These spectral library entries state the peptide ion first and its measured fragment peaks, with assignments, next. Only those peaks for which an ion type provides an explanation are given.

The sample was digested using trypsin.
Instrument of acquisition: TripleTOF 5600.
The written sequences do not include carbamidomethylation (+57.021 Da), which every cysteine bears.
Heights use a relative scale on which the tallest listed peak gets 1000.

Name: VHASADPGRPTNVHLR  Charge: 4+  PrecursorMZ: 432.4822
(110.070, 1000) (imm(H))
(175.117, 358) (y1)
(209.142, 297) (a2)
(237.132, 547) (b2)
(308.173, 246) (b3)
(311.181, 346) (y5-NH3++)
(382.885, 552) (y10+++)
(425.267, 443) (y3)
(525.302, 297) (y9++)
(565.312, 149) (y10-NH3++)
(573.834, 655) (y10++)
(623.329, 448) (PGRPTN internal)
(717.338, 148) (b8-H2O)
(739.431, 98) (y6)
(836.462, 358) (y7)
(1261.674, 197) (y11)
Certainty: firm, 99%

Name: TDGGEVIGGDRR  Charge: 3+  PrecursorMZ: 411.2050
(175.118, 750) (y1)
(189.087, 186) (a2)
(217.080, 214) (b2)
(230.078, 153) (DGG internal)
(244.094, 308) (GGE internal)
(314.194, 122) (y2-NH3)
(331.222, 528) (y2)
(343.157, 336) (GGEV internal)
(386.725, 247) (y7++)
(405.205, 286) (p-H2O+++)
(485.254, 153) (y4-H2O)
(499.267, 130) (y10-H2O++)
(543.270, 347) (y5-NH3)
(560.286, 397) (y5)
(565.782, 311) (y11++)
(656.336, 256) (y6-NH3)
(673.370, 183) (y6)
(755.403, 92) (y7-NH3)
(958.497, 122) (y9)
(1015.523, 1000) (y10)
(1112.543, 214) (y11-H2O)
Certainty: firm, 99%

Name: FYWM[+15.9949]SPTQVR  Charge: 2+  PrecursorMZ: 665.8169
(120.082, 187) (imm(F))
(136.075, 141) (imm(Y))
(283.148, 618) (a2)
(350.150, 235) (YW internal)
(502.244, 234) (y8-NH3++)
(503.302, 141) (y4)
(510.757, 298) (y8++)
(582.334, 153) (y5-H2O)
(592.279, 200) (y9++)
(600.348, 614) (y5)
(644.243, 141) (b4)
(687.378, 1000) (y6)
(834.412, 469) (y7)
(1020.505, 575) (y8)
Certainty: firm, 99%

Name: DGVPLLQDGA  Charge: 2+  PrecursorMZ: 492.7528
(147.076, 230) (y2)
(173.057, 201) (b2)
(244.093, 144) (y3-H2O)
(244.134, 204) (a3)
(372.150, 228) (y4-H2O)
(390.165, 261) (y4)
(452.291, 159) (PLLQ internal)
(454.271, 191) (a5)
(464.248, 270) (b5-H2O)
(482.264, 230) (b5)
(503.248, 180) (y5)
(567.352, 172) (a6)
(595.346, 381) (b6)
(713.382, 1000) (y7)
(838.435, 57) (b8)
Certainty: firm, 99%